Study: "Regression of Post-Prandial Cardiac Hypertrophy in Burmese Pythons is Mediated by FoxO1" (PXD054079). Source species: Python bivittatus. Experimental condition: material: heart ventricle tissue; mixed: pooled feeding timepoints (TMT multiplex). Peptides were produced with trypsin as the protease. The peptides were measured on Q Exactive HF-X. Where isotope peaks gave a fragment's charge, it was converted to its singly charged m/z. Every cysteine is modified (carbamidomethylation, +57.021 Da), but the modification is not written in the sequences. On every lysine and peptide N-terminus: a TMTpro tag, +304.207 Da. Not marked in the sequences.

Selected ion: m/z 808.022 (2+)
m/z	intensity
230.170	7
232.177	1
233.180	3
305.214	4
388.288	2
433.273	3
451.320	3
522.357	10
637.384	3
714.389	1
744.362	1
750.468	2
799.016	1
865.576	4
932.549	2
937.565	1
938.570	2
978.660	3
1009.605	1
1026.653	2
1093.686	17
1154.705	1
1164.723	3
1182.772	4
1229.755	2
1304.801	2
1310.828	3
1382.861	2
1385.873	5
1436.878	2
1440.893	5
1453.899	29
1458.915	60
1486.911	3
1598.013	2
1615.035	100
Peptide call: GAKIDAK
Probability correct: 99%
Alternatives: none close
Modifications: only the fixed ones
Bonds covered: 5 of 6
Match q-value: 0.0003
Source protein: Ankyrin-3 isoform X22 (ANK3, A0A9F5N0V8)
Residues: 291-297
Organism: Python bivittatus
Observed mass: 1614.029 Da
Order not shown by the fragments: G1-A2
Peak assignments: 451.320: y1; 522.357: y2; 637.384: y3; 750.468: y4; 1182.772: y5; 433.273: b2; 865.576: b3; 978.660: b4; 1093.686: b5; 1164.723: b6; 799.016: precursor-H2O^2; 1615.035: precursor; 305.214: tag ion